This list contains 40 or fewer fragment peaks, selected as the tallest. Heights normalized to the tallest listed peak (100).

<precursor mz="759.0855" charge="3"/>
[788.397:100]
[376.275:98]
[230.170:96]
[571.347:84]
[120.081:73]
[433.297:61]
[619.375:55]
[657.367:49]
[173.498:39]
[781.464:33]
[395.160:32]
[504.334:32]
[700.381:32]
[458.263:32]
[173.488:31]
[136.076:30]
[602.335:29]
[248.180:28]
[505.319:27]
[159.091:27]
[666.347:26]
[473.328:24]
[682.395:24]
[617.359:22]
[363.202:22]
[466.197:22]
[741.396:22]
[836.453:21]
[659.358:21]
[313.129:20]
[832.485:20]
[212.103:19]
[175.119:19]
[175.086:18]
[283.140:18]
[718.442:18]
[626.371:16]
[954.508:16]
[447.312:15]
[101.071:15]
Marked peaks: 376.275 y1; 433.297 y2; 619.375 y3; 718.442 y4; 832.485 y5; 602.335 b4; 659.358 b5; 788.397 b6; 101.071 immonium Q; 159.091 immonium W; 230.170 cleaved tag
Candidate: [TMT6plex]-GLSDGEW[Oxidation]QLVLNVWGK[TMT6plex] 0.70

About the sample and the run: Sample from Sus scrofa domesticus. Conditions of this sample: strain: Large White; material: myocardial tissue. enzyme=trypsin. Instrument: Orbitrap Fusion, HCD.